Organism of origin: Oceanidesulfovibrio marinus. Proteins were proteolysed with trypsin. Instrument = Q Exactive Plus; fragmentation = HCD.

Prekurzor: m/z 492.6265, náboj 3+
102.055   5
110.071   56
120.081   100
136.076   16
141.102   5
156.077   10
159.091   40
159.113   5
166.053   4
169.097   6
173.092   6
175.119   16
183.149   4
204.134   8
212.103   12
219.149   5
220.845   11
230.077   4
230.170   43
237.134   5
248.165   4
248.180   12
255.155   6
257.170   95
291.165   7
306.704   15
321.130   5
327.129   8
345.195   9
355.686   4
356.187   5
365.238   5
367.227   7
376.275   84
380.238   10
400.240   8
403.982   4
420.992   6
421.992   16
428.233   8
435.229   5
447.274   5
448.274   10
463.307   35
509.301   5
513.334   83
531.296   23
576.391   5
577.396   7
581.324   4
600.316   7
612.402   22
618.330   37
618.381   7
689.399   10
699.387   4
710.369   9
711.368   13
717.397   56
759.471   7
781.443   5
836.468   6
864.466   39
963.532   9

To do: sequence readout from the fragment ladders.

The neutral mass is 1474.858 Da for the 3+ precursor at m/z 492.6265.

y series, C-terminal residue first, counted from water plus a proton (19.018):
y1 376.275: +357.257 = K(+229.16)
y2 513.334: +137.059 = H
y3 612.402: +99.068 = V
y4 759.471: +147.069 = F
What is left from the last y ion to MH+: 716.39 = an unresolved gap

With a proton (1.007) as the starting point, the b ladder from the N-terminus reads:
b(n) 531.296: +530.289 = a gap that could be D + W, after taking off the terminal +229.16
b(n) 618.330: +87.034 = S
b(n) 717.397: +99.067 = V
b(n) 864.466: +147.069 = F
b(n) 963.532: +99.066 = V
Difference between MH+ less water and the last b ion: 494.32 = a gap that could be H + K(+229.16)

Reading, N- to C-terminus: {530.289}SVFVHK[TMT6plex] (unresolved stretches are given as masses).

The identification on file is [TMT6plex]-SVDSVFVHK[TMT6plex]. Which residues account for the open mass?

[TMT6plex]-SVD weighs 530.290, for the gap of 530.289.
Peptide mass: 1474.855 Da (calculated).

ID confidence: 99%
Peak assignments:
110.07,imm(H)
120.08,imm(F)
230.17,tag ion
237.13,internal VH
257.17,y2^2+
306.70,y3^2+
376.28,y1
380.24,y4^2+
513.33,y2
531.30,b3
600.32,b4-18
612.40,y3
618.33,b4
689.40,a5
699.39,b5-18
717.40,b5
759.47,y4
836.47,a6
864.47,b6
963.53,b7